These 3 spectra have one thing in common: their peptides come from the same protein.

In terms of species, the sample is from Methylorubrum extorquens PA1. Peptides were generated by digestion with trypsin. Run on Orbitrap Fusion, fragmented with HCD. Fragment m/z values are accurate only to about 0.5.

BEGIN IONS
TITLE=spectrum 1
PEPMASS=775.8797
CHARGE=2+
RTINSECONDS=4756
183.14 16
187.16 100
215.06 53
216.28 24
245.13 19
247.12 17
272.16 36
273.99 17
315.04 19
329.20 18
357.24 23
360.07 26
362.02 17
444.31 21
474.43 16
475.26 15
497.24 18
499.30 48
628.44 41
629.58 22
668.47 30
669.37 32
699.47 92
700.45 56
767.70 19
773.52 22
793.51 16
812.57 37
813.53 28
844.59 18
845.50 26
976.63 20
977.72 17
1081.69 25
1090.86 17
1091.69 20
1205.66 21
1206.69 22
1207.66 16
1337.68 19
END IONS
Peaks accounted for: a2 (187.16), b2 (215.06), y2 (272.16), b3-NH3 (329.20), y4 (499.30), y5 (628.44), y5 iso1 (629.58), y6 (699.47), y7 (812.57), y10 (1205.66)
Peptide candidates:
#1 TLMDDYLAEVQPR: 0.99

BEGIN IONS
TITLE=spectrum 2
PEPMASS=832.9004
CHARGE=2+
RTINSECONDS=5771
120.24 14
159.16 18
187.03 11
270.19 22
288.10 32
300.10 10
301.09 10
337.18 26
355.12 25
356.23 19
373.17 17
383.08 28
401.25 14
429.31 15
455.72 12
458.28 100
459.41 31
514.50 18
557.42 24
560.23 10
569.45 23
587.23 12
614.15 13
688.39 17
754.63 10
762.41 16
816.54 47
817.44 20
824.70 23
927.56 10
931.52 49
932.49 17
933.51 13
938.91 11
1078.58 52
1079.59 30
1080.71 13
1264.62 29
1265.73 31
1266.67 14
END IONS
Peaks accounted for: immonium F (120.24), b2 (187.03), b3-H2O (270.19), b3 (288.10), a4 (373.17), b4 (401.25), y3 (458.28), y3 iso1 (459.41), y4 (557.42), b5-H2O (569.45), b5 (587.23), y5 (688.39), y7 (816.54), y7 iso1 (817.44), y8 (931.52), y8 iso1 (932.49), y9 (1078.58), y9 iso1 (1079.59), y10 (1264.62)
Peptide candidates:
#1 EGTIWFDGAMVPWR: 0.99

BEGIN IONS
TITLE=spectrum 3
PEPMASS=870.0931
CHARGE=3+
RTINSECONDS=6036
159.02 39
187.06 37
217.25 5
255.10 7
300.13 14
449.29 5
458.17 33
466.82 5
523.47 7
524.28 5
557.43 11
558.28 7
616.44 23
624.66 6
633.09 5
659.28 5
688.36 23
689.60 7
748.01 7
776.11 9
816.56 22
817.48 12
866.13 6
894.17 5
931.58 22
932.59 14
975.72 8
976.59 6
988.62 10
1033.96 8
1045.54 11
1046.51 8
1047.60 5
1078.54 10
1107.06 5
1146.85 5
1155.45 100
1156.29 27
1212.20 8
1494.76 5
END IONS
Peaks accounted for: immonium W (159.02), b2 (187.06), b3 (300.13), y3 (458.17), y4 (557.43), b11^2+ (616.44), y10^2+ (633.09), b6 (659.28), y5 (688.36), y7 (816.56), y7 iso1 (817.48), y8 (931.58), y8 iso1 (932.59), y16^2+ (975.72), a9 (1045.54), y9 (1078.54), y19^2+ (1155.45)
Peptide candidates:
#1 SVIPFDEREGTIWFDGAMVPWR: 0.99

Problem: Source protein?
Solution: Branched-chain-amino-acid aminotransferase (ilvE, A0A1P8QTZ3).

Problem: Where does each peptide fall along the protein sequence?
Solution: SVIPFDEREGTIWFDGAMVPWR (2-23), EGTIWFDGAMVPWR (10-23), TLMDDYLAEVQPR (279-291).

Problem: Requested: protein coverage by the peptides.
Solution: Of 295 residues, they cover 35 (12%).